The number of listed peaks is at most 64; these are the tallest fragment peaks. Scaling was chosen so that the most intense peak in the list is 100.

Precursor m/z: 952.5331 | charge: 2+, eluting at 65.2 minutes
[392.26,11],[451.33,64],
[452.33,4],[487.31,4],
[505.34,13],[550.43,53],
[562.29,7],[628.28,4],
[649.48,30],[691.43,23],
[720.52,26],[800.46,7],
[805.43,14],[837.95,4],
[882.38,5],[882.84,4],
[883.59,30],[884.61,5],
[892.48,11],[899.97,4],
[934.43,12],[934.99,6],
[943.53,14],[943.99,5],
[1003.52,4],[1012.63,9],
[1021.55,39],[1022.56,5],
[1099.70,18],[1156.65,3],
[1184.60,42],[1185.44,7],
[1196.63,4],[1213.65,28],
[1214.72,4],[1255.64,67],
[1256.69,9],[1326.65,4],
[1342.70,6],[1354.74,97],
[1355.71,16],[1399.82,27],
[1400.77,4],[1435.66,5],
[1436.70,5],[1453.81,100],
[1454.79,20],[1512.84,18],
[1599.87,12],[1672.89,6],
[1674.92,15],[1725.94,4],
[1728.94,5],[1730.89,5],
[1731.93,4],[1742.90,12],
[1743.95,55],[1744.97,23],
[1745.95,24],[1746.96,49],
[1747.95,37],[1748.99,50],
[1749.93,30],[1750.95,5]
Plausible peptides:
1. [TMTpro]-SLGENSEYAVVK[TMTpro] (confidence 99%)
Modifications: a TMTpro tag on the N-terminus and a TMTpro tag on K12; Elemental formula: C72[13C]14H140N16[15N]4O27; Error: -1.6 ppm; Bond coverage: 11 of 11; Protein match: Large ribosomal subunit protein uL10 (rplJ, A0A291QDV6); Position in protein: 42-53; Organism: Streptomyces formicae; Neutral mass: 1903.052 Da; Stretches of unproven order: none
Marked peaks: {"451.33": "y1", "550.43": "y2", "649.48": "y3", "720.52": "y4", "883.59": "y5", "1012.63": "y6", "1099.70": "y7", "1213.65": "y8", "1342.70": "y9", "1399.82": "y10", "1512.84": "y11", "392.26": "b1", "505.34": "b2", "562.29": "b3", "691.43": "b4", "805.43": "b5", "892.48": "b6", "1021.55": "b7", "1184.60": "b8", "1255.64": "b9", "1354.74": "b10", "1453.81": "b11", "1196.63": "y8-NH3", "487.31": "b2-H2O", "1003.52": "b7-H2O", "1435.66": "b11-H2O", "1156.65": "a8", "1326.65": "a10", "943.53": "prec-H2O 2+", "452.33": "y1 isotope", "884.61": "y5 isotope", "1022.56": "b7 isotope", "1185.44": "b8 isotope", "1214.72": "y8 isotope", "1256.69": "b9 isotope", "1355.71": "b10 isotope", "1400.77": "y10 isotope", "1454.79": "b11 isotope"}

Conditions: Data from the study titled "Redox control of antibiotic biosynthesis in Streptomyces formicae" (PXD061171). Source species: Streptomyces formicae. The enzyme used for digestion was trypsin. How were the spectra acquired? On Orbitrap Eclipse, using CID. Fragment tolerance: 0.5 m/z.